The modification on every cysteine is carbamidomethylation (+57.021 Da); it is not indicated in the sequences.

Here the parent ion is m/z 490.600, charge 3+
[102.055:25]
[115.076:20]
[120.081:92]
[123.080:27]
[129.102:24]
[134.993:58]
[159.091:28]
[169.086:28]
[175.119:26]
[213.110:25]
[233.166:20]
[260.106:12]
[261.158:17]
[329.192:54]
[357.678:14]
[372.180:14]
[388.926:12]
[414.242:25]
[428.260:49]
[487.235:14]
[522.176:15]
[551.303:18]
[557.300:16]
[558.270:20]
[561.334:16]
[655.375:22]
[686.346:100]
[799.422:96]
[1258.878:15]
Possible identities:
1) MGAVQAILEEVGPR: firm
Monoisotopic mass: 1468.7708 Da | Intensity explained: 46% | Backbone bonds with an ion: 9 of 13 | Source protein: Phospholipid/glycerol acyltransferase domain-containing protein (acl-14, A0A486WXW2) | Species: Caenorhabditis elegans | Residues whose order the peaks leave open: M1-A3, V4-Q5, G12-P13
Fragment matches:
[102.055:25] <E immonium>
[115.076:20] <unassigned>
[120.081:92] <unassigned>
[123.080:27] <unassigned>
[129.102:24] <unassigned>
[134.993:58] <unassigned>
[159.091:28] <unassigned>
[169.086:28] <unassigned>
[175.119:26] <y1>
[213.110:25] <unassigned>
[233.166:20] <unassigned>
[260.106:12] <b3>
[261.158:17] <unassigned>
[329.192:54] <y3>
[357.678:14] <unassigned>
[372.180:14] <unassigned>
[388.926:12] <unassigned>
[414.242:25] <unassigned>
[428.260:49] <y4>
[487.235:14] <b5>
[522.176:15] <unassigned>
[551.303:18] <unassigned>
[557.300:16] <y5>
[558.270:20] <b6>
[561.334:16] <unassigned>
[655.375:22] <unassigned>
[686.346:100] <y6>
[799.422:96] <y7>
[1258.878:15] <unassigned>

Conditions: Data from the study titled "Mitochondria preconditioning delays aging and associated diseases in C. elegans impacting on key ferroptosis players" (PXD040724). The sample was taken from Caenorhabditis elegans. Experimental condition: material: whole worms; extract: tryptic digest of worm lysate. The peptides come from proteins digested with trypsin. Spectra were acquired on Q Exactive.